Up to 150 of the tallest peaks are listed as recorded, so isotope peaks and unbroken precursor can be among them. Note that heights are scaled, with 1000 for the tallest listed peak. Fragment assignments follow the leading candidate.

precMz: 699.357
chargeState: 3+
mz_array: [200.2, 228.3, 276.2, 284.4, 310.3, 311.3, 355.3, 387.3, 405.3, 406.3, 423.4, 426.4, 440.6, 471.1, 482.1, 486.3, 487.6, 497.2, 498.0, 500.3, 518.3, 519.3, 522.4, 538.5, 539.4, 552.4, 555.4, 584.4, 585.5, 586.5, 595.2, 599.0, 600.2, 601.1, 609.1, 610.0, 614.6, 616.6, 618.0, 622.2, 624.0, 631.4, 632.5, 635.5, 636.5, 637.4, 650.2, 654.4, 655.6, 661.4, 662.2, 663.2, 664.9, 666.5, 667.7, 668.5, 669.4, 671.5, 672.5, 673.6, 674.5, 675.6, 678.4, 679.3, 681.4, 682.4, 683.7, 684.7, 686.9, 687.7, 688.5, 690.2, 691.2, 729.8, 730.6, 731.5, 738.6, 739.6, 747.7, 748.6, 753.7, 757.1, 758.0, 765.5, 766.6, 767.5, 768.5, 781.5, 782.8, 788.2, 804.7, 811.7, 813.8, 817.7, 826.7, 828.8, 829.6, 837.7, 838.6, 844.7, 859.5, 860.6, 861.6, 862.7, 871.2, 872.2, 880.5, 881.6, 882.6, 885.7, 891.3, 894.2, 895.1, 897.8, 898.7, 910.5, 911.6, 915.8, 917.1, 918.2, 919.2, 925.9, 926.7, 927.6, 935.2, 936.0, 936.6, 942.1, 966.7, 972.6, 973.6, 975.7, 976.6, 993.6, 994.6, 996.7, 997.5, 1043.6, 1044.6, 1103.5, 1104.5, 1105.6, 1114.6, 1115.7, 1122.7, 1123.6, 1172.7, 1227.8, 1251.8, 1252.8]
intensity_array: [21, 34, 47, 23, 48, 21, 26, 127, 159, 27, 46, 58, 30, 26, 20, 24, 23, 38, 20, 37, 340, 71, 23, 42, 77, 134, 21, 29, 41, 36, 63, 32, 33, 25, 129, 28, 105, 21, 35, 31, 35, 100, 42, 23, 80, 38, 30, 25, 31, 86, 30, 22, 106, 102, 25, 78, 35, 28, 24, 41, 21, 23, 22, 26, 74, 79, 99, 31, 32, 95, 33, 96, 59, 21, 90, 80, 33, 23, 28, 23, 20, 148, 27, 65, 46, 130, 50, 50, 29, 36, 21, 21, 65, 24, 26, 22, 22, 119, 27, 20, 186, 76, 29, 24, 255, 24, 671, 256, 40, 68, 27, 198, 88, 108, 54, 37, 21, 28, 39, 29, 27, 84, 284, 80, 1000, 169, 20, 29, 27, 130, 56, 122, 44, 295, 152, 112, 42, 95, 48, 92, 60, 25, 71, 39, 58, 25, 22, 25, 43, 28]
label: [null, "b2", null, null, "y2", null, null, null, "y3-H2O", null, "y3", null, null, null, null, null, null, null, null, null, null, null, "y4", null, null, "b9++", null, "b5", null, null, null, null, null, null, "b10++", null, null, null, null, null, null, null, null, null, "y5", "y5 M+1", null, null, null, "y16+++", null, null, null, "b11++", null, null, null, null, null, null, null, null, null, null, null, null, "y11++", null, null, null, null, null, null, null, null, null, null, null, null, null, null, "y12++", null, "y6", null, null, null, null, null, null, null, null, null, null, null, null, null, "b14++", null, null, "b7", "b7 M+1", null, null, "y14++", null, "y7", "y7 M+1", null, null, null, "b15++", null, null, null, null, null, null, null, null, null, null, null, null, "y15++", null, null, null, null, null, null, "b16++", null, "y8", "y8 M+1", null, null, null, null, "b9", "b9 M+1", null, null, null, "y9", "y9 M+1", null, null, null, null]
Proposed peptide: NIQDLFKDEIDENVLYK - secure
Chemical formula: C94H146N22O32
Intensity explained: 45%
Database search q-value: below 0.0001

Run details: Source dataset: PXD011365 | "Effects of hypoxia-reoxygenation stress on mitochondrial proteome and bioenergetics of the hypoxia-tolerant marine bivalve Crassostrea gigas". Species sampled: Magallana gigas. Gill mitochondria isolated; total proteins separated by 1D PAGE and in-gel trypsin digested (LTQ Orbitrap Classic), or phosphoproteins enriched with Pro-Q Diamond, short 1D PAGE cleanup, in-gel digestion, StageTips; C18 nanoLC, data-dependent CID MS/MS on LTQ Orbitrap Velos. Sample conditions: material: gill mitochondria; extract: phosphoprotein-enriched mitochondrial proteins. Cleavage enzyme: trypsin. Fragments were measured at unit resolution, so match them within 0.5 m/z.